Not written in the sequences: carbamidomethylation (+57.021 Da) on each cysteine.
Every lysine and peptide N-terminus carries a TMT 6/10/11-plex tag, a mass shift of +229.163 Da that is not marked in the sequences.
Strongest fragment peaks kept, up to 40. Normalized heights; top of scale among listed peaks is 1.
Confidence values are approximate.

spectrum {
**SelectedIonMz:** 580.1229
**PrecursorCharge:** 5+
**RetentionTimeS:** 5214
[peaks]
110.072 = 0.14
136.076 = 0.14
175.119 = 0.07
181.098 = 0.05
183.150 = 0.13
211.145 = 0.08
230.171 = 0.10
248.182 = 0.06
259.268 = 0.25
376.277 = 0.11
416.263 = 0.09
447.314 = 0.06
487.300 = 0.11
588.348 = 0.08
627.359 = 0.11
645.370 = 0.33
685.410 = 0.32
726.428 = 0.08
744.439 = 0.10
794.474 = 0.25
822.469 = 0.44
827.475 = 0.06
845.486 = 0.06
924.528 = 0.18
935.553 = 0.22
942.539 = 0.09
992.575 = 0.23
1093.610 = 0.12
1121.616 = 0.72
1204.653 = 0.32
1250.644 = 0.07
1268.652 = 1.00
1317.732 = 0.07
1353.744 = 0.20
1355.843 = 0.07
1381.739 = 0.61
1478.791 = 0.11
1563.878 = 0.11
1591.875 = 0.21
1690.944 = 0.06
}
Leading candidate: LLNDHLGEM(ox)LPIVYTPTVGTAIQR
Estimated probability: 99%
Lower-ranked matches: -
Formula: C127[13C]4H215N32[15N]O38S; Calculated mass: 2895.5731 Da; Error: +1.7 ppm; Bonds covered: 18 of 23; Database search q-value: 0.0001; Species: Bacillus subtilis; Residues the ladder does not order: L1-D4, Y14-T15, I22-Q23
What each peak is: b9 at 1268.652, b8 at 1121.616, b10 at 1381.739, b5 at 822.469, y6 at 645.370, b4 at 685.410, b9-64 at 1204.653, a5 at 794.474, b7 at 992.575, b6 at 935.553, b12 at 1591.875, a10 at 1353.744, y9-18 at 924.528, immonium H at 110.072, immonium Y at 136.076, internal LP-28 at 183.150, y4 at 487.300, a12 at 1563.878, b11 at 1478.791, y6-18 at 627.359, y7 at 744.439, intact tag at 230.171, y3 at 416.263, y9 at 942.539, internal LP at 211.145, y5 at 588.348, y7-18 at 726.428, y1 at 175.119, b10-64 at 1317.732, b9-18 at 1250.644, b13 at 1690.944, y8 at 845.486, y8-18 at 827.475

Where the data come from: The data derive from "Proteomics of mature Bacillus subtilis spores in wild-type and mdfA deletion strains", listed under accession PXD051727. Species sampled: Bacillus subtilis PY79. Conditions of this sample: strain: PY79; material: mature spores; extract: high pH reversed-phase peptide fraction; fraction: 5. Protease: trypsin. Measured on Orbitrap Fusion.